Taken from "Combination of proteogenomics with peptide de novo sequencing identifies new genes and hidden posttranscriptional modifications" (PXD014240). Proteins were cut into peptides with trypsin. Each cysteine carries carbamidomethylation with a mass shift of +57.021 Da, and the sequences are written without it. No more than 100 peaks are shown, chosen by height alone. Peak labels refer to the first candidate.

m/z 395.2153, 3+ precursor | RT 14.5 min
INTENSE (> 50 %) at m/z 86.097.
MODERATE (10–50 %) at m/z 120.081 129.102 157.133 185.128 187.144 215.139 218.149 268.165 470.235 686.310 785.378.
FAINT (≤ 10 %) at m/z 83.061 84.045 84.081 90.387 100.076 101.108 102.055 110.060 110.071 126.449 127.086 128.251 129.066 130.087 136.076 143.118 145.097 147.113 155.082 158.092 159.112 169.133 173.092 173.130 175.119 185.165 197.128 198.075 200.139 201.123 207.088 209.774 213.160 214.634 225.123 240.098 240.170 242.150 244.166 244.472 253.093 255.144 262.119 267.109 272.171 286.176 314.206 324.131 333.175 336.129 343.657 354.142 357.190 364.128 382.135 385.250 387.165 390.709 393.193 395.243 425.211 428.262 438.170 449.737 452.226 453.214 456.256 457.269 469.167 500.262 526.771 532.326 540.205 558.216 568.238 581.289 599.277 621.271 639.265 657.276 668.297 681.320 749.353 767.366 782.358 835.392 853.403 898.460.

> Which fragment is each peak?
147.113 y(1) +K, 218.149 y(2) +A, 333.175 y(3) +D, 470.235 y(4) +H, 599.277 y(5) +E, 686.310 y(6) +S, 343.657 y(6)(2+), 785.378 y(7) +V, 393.193 y(7)(2+), 898.460 y(8) +L, 449.737 y(8)(2+), 500.262 y(9)(2+) +T, 185.128 b(2) +LA, 286.176 b(3) +T, 129.102 y(1)-H2O, 130.087 y(1)-NH3, 200.139 y(2)-H2O, 201.123 y(2)-NH3, 452.226 y(4)-H2O, 668.297 y(6)-H2O, 767.366 y(7)-H2O, 526.771 y(10)-H2O(2+), 268.165 b(3)-H2O, 157.133 a(2), 145.097 int. AT-CO, 155.082 int. AT-H2O, 173.092 int. AT, 185.165 int. LV-CO, 187.144 int. TL-CO, 197.128 int. TL-H2O, 213.160 int. LV, 215.139 int. TL, 253.093 int. HD, 267.109 int. EH, 314.206 int. TLV, 324.131 int. HDA, 336.129 int. SEH-H2O, 354.142 int. SEH, 364.128 int. EHD-H2O, 382.135 int. EHD, 469.167 int. SEHD, 84.045 imm E-H2O, 84.081 imm K-NH3, 86.097 imm L/I, 101.108 imm K, 102.055 imm E, 110.071 imm H

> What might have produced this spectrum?
LATLVSEHDAK
Confidence: 99%
Competing matches: none found

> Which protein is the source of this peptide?
Tyrosine--tRNA ligase (SMACR_05150, A0A8S8ZM13), residues 155 to 165.

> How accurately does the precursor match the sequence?
Error in ppm: -0.3 (calculated m/z 395.2154).

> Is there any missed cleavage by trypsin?
None present.

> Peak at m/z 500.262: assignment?
The peak at m/z 500.262 is y(9)(2+): the last 9 residues (TLVSEHDAK), charge 2+.